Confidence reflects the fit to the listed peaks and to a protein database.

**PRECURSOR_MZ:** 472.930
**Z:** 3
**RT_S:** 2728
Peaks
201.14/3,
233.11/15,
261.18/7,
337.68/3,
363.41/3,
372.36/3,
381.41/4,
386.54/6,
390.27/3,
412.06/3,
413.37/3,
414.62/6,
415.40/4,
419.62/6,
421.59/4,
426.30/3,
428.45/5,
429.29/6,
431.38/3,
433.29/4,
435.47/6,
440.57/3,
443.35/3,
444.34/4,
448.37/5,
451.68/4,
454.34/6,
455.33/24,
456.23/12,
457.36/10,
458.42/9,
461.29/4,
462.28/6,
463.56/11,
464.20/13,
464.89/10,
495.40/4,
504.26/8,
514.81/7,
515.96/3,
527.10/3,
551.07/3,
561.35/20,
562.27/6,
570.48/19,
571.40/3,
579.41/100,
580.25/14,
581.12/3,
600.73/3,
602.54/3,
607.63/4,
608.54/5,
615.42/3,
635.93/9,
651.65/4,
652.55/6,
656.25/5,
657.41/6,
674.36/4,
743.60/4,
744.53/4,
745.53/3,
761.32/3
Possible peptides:
* LSKVEVSLGPEMK, high
Mods: none
Formula: C62H109N15O20S
Monoisotopic mass: 1415.7694 Da
Matched intensity: 15%
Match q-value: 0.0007
Matched peaks:
m/z 201.14: b2
m/z 504.26: y4
m/z 561.35: y5
m/z 562.27: y5 isotope
m/z 570.48: b11++
m/z 635.93: b12++
m/z 674.36: y6
m/z 761.32: y7

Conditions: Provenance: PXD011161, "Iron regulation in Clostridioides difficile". Sampled organism(s): Clostridioides difficile 050-P50-2011. Sample conditions: material: cells (cytoplasmic proteome); genotype: wild type; treatment: low iron; dose: 0.2 µM iron; time: exponential growth phase; medium: Clostridium difficile minimal medium (CDMM). Enzyme used for proteolysis: trypsin. The instrument was LTQ Orbitrap Elite, and the fragmentation method was CID. MS2 resolution: low (0.5 m/z tolerance).